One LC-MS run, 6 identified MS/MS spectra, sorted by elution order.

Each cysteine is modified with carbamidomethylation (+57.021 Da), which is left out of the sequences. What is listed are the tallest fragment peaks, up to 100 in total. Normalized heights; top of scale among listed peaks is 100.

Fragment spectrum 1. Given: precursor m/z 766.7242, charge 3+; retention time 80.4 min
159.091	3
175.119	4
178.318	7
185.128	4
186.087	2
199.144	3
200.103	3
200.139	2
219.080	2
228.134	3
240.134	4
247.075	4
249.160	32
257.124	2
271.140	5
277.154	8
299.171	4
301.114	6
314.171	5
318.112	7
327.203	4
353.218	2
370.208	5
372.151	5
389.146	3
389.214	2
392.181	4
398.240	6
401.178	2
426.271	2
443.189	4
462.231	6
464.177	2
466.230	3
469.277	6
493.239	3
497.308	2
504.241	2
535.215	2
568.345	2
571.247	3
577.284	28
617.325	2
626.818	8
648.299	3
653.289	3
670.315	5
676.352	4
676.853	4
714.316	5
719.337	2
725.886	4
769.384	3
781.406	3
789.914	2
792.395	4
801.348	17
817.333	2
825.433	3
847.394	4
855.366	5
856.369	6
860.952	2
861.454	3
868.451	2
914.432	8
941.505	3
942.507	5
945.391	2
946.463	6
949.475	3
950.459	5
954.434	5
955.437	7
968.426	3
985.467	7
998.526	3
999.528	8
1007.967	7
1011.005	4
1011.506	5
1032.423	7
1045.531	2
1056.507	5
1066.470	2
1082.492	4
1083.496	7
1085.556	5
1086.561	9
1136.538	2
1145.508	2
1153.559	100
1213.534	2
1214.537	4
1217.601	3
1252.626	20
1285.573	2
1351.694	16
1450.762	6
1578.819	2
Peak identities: y1 = 175.119 | y4 = 462.231 | y6 = 714.316 | y7 = 801.348 | y7^2 = 401.178 | y8 = 914.432 | y9 = 985.467 | y9^2 = 493.239 | y10 = 1056.507 | y11 = 1153.559 | y11^2 = 577.284 | y12 = 1252.626 | y12^2 = 626.818 | y13 = 1351.694 | y13^2 = 676.352 | y14 = 1450.762 | y14^2 = 725.886 | y15 = 1578.819 | y15^2 = 789.914 | y16^2 = 825.433 | y20^2 = 1011.005 | b2 = 277.154 | b3 = 392.181 | b6 = 648.299 | b7 = 719.337 | b8 = 847.394 | b9 = 946.463 | b10 = 1045.531 | b17^2 = 860.952 | y11-NH3 = 1136.538 | y15-NH3^2 = 781.406 | a2 = 249.160 | int AI = 185.128 | int GQ = 186.087 | int VV = 199.144 | int QA = 200.103 | int QV-CO = 200.139 | int QV = 228.134 | int PAA = 240.134 | int GQA = 257.124 | int QAA = 271.140 | int AQV = 299.171 | int DGQ = 301.114 | int QVV = 327.203 | int PAAI = 353.218 | int AAQV = 370.208 | int DGQA = 372.151 | int AQVV = 398.240 | int QVVV = 426.271 | y13^2 13C = 676.853 | b17^2 13C = 861.454 | y20^2 13C = 1011.506
Suggested sequence: YIDGQAAQVVVPAAISHDASER picked at isotope +1 [0.99]

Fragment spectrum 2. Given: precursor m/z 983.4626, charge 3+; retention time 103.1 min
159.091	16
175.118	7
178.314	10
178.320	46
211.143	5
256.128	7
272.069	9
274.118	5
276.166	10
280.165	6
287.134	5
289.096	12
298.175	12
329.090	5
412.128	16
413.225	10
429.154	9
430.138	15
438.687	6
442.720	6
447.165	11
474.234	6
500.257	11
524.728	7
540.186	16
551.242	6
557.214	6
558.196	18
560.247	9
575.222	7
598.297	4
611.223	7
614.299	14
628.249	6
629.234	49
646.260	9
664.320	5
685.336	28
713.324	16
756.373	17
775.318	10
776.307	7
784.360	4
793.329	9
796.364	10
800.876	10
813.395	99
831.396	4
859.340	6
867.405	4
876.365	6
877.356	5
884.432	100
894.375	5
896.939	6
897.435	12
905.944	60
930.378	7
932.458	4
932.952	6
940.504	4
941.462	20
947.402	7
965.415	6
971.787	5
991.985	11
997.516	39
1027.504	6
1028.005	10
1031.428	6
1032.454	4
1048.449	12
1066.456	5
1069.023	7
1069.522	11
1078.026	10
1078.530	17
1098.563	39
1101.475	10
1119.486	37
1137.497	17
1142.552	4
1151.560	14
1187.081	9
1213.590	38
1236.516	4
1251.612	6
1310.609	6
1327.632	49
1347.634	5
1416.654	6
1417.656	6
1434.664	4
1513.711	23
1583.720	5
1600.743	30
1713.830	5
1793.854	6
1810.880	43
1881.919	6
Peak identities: y1 = 175.118 | y2 = 276.166 | y3 = 413.225 | y4 = 500.257 | y5 = 614.299 | y6 = 685.336 | y7 = 756.373 | y8 = 813.395 | y9 = 884.432 | y9^2 = 442.720 | y10 = 997.516 | y11 = 1098.563 | y12 = 1213.590 | y13 = 1327.632 | y13^2 = 664.320 | y14 = 1513.711 | y15 = 1600.743 | y15^2 = 800.876 | y16 = 1713.830 | y17 = 1810.880 | y17^2 = 905.944 | y18 = 1881.919 | y18^2 = 941.462 | y19^2 = 991.985 | y20^2 = 1027.504 | y21^2 = 1078.026 | y22^2 = 1151.560 | y23^2 = 1187.081 | b2 = 289.096 | b4 = 447.165 | b5 = 575.222 | b6 = 646.260 | b7 = 793.329 | b8 = 894.375 | b9 = 965.415 | b10 = 1066.456 | b11 = 1137.497 | b13 = 1347.634 | b14 = 1434.664 | y8-NH3 = 796.364 | y9-NH3 = 867.405 | y12-H2O^2 = 598.297 | y13-NH3 = 1310.609 | y15-NH3 = 1583.720 | y17-NH3 = 1793.854 | y17-H2O^2 = 896.939 | y17-NH3^2 = 897.435 | y18-H2O^2 = 932.458 | y18-NH3^2 = 932.952 | y21-H2O^2 = 1069.023 | y21-NH3^2 = 1069.522 | y22-H2O^2 = 1142.552 | b2-NH3 = 272.069 | b3-NH3 = 329.090 | b4-H2O = 429.154 | b4-NH3 = 430.138 | b5-H2O = 557.214 | b5-NH3 = 558.196 | b6-H2O = 628.249 | b6-NH3 = 629.234 | b7-H2O = 775.318 | b7-NH3 = 776.307 | b8-H2O = 876.365 | b8-NH3 = 877.356 | b9-H2O = 947.402 | b10-H2O = 1048.449 | b11-H2O = 1119.486 | b14-H2O = 1416.654 | int PL = 211.143 | int SW = 274.118 | int PLS-H2O = 280.165 | int GTQ = 287.134 | int PLS = 298.175 | int PLSWND = 713.324 | imm(W) = 159.091 | y20^2 13C = 1028.005 | y21^2 13C = 1078.530 | b14-H2O 13C = 1417.656
Suggested sequence: QCGTQAFTATAPLSWNDTLAGAANSHTR picked at isotope +1 [0.99]

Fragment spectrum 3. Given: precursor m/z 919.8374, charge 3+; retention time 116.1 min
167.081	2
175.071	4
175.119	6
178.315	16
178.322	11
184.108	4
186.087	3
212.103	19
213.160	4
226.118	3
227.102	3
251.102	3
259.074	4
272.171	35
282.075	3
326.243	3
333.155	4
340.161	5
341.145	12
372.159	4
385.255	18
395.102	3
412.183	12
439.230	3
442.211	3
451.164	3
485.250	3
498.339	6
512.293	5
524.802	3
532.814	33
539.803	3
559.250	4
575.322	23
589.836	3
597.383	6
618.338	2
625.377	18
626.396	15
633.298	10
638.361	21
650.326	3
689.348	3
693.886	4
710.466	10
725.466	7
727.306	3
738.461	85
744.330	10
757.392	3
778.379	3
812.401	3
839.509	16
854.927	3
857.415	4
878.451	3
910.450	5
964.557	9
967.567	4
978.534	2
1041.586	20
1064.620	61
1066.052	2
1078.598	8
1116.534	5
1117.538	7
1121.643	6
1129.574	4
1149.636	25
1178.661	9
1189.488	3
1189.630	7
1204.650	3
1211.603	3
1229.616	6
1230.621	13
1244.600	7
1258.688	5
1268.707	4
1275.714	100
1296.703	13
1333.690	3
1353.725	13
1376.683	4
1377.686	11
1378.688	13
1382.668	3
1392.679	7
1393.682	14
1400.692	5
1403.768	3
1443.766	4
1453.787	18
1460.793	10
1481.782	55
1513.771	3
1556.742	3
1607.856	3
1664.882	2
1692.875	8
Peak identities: y1 = 175.119 | y2 = 272.171 | y3 = 385.255 | y4 = 498.339 | y5 = 626.396 | y6 = 725.466 | y7 = 839.509 | y8 = 967.567 | y9 = 1064.620 | y9^2 = 532.814 | y10 = 1178.661 | y10^2 = 589.836 | y11 = 1275.714 | y11^2 = 638.361 | y12 = 1403.768 | y13 = 1460.793 | y14 = 1607.856 | b4 = 512.293 | b5 = 625.377 | b6 = 738.461 | b8 = 964.557 | b9 = 1078.598 | b9^2 = 539.803 | b10 = 1149.636 | b10^2 = 575.322 | b11 = 1296.703 | b12 = 1353.725 | b13 = 1481.782 | b15 = 1692.875 | b19^2 = 1066.052 | y11-NH3 = 1258.688 | y13-NH3 = 1443.766 | b3-NH3^2 = 184.108 | a5 = 597.383 | a6 = 710.466 | a10 = 1121.643 | a11 = 1268.707 | a13 = 1453.787 | a15 = 1664.882 | int NA = 186.087 | int PN = 212.103 | int QP = 226.118 | int PE = 227.102 | int NAF = 333.155 | int QPN = 340.161 | int PEN = 341.145 | int PENA = 412.183 | int PQNV = 439.230 | int PENAF = 559.250 | int PNPQNV = 650.326
Suggested sequence: RNLQILPENAFGQPNPQNVQIIPR picked at isotope +1 [0.99]

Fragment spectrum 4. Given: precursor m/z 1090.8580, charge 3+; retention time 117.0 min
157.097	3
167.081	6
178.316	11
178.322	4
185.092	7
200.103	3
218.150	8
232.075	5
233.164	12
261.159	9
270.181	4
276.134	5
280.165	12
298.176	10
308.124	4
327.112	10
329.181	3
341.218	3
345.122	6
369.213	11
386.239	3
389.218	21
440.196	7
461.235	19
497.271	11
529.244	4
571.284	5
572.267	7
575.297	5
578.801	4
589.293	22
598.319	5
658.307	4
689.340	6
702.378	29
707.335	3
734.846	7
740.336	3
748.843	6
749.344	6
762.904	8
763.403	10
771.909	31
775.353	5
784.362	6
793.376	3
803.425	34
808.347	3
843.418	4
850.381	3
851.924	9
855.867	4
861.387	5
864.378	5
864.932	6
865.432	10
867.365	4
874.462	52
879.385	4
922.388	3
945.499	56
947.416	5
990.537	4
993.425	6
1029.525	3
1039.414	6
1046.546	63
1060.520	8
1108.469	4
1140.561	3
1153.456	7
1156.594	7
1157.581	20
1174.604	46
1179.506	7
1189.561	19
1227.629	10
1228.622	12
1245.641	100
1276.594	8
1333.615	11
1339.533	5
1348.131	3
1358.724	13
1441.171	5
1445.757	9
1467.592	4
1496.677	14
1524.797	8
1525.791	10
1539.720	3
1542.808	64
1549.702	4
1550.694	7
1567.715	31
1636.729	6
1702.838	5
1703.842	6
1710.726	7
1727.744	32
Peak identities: y2 = 218.150 | y4 = 461.235 | y5 = 589.293 | y6 = 702.378 | y7 = 803.425 | y8 = 874.462 | y9 = 945.499 | y10 = 1046.546 | y11 = 1174.604 | y12 = 1245.641 | y13 = 1358.724 | y14 = 1445.757 | y15 = 1542.808 | y15^2 = 771.909 | y16 = 1702.838 | y16^2 = 851.924 | y26^2 = 1348.131 | y27^2 = 1441.171 | b2 = 261.159 | b3 = 389.218 | b4 = 575.297 | b5 = 689.340 | b7 = 861.387 | b9 = 1060.520 | b10 = 1189.561 | b11 = 1276.594 | b12 = 1333.615 | b13 = 1496.677 | b13^2 = 748.843 | b14 = 1567.715 | b14^2 = 784.362 | b15 = 1727.744 | b15^2 = 864.378 | y3-H2O = 329.181 | y5-H2O = 571.284 | y5-NH3 = 572.267 | y10-NH3 = 1029.525 | y11-H2O = 1156.594 | y11-NH3 = 1157.581 | y11-H2O^2 = 578.801 | y12-H2O = 1227.629 | y12-NH3 = 1228.622 | y15-H2O = 1524.797 | y15-NH3 = 1525.791 | y15-H2O^2 = 762.904 | y15-NH3^2 = 763.403 | y16-NH3^2 = 843.418 | b12-H2O^2 = 658.307 | b13-NH3^2 = 740.336 | b14-H2O = 1549.702 | b14-NH3 = 1550.694 | b14-H2O^2 = 775.353 | b15-NH3 = 1710.726 | b15-NH3^2 = 855.867 | b17-H2O^2 = 947.416 | a2 = 233.164 | a14 = 1539.720 | int PS-CO = 157.097 | int PS-H2O = 167.081 | int PS = 185.092 | int AQ = 200.103 | int AC = 232.075 | int FQ = 276.134 | int PSI-H2O = 280.165 | int PSI = 298.176 | int SGY = 308.124 | int CPS-H2O = 327.112 | int CPS = 345.122 | int PSIA = 369.213 | int PSIAQ = 497.271 | int PSIAQT = 598.319 | b13^2 13C = 749.344 | y16 13C = 1703.842
Suggested sequence: LFQWNGDKAESGYACPSIAQTAATLQNEAK picked at isotope +1 [0.99]

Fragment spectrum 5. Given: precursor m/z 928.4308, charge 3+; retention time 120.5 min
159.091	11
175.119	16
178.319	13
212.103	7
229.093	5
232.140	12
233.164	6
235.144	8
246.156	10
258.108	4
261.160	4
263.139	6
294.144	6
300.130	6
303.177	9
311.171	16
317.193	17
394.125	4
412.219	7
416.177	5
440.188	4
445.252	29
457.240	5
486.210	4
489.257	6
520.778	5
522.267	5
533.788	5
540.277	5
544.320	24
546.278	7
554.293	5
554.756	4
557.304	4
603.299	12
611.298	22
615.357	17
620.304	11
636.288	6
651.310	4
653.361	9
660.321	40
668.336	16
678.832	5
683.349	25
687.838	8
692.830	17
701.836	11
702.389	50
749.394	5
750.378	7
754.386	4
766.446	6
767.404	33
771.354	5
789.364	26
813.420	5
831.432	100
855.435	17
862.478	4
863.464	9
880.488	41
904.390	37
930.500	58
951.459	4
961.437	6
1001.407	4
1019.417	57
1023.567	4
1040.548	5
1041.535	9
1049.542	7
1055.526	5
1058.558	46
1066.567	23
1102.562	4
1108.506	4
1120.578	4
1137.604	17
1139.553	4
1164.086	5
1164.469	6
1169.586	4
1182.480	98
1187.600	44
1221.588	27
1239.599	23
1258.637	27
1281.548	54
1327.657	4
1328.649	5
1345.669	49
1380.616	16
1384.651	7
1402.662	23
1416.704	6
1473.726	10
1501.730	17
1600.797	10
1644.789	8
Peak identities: y1 = 175.119 | y2 = 232.140 | y3 = 303.177 | y4 = 489.257 | y5 = 546.278 | y6 = 603.299 | y7 = 660.321 | y8 = 789.364 | y9 = 904.390 | y10 = 1019.417 | y11 = 1182.480 | y12 = 1281.548 | y13 = 1380.616 | b2 = 261.160 | b7 = 754.386 | b8 = 855.435 | b12 = 1239.599 | b12^2 = 620.304 | b13 = 1402.662 | b13^2 = 701.836 | b14 = 1501.730 | b15 = 1600.797 | y8-H2O = 771.354 | y10-H2O = 1001.407 | y11-H2O = 1164.469 | b12-H2O = 1221.588 | b12-H2O^2 = 611.298 | b13-H2O = 1384.651 | b13-H2O^2 = 692.830 | a2 = 233.164 | a14 = 1473.726 | int YDD = 394.125 | imm(W) = 159.091
Suggested sequence: LFGELGHTPDATYVVYDDEGGGWAGR picked at isotope +1 [0.99]

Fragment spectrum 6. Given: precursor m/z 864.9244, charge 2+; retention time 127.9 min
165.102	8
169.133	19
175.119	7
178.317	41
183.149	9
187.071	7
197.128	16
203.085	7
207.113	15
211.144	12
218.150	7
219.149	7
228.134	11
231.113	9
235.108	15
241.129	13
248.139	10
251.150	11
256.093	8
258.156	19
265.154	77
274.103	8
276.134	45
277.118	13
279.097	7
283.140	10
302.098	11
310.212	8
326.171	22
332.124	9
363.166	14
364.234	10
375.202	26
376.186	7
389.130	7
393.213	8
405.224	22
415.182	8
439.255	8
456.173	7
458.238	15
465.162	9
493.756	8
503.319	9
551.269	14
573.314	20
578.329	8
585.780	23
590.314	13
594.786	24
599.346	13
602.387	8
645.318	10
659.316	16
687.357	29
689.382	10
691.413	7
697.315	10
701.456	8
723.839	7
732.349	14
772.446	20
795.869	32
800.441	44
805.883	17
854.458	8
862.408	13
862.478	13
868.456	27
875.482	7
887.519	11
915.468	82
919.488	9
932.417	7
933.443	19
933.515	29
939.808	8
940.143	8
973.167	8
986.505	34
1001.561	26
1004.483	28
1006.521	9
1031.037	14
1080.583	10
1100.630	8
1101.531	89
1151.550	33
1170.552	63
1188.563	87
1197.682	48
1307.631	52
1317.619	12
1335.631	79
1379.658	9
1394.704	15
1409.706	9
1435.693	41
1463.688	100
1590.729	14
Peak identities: y2 = 265.154 | y3 = 393.213 | b2 = 258.156 | b3 = 405.224 | b5 = 573.314 | b6 = 687.357 | b7 = 800.441 | b8 = 915.468 | b8^2 = 458.238 | b9 = 986.505 | b9^2 = 493.756 | b10 = 1101.531 | b10^2 = 551.269 | b11 = 1188.563 | b11^2 = 594.786 | b12 = 1335.631 | b13 = 1463.688 | b13^2 = 732.349 | b14^2 = 805.883 | y3-H2O = 375.202 | y3-NH3 = 376.186 | b2-NH3 = 241.129 | b11-H2O = 1170.552 | b11-H2O^2 = 585.780 | b12-H2O = 1317.619 | b12-H2O^2 = 659.316 | b13-NH3^2 = 723.839 | a7 = 772.446 | a12 = 1307.631 | a13 = 1435.693 | int DA = 187.071 | int SF-CO = 207.113 | int NL = 228.134 | int SF = 235.108 | int FQ-CO = 248.139 | int ADS-H2O = 256.093 | int ADS = 274.103 | int FQ = 276.134 | int PAN = 283.140 | int DAD = 302.098 | int SFQ = 363.166 | int DADS = 389.130 | int LDAD = 415.182
Suggested sequence: TRFPANLDADSFQFV picked at isotope +1 [0.99]

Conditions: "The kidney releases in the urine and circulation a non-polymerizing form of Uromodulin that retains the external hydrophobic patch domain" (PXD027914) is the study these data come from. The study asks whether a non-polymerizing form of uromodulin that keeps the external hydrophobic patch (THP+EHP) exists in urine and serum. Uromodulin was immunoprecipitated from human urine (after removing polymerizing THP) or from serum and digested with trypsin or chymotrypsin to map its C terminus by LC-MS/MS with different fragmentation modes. Recorded for this sample: organism: Homo sapiens; method: Orbitrap Fusion Lumos, trypsin digest, EThcD. The enzyme used for digestion was trypsin. The fragments were produced by HCD.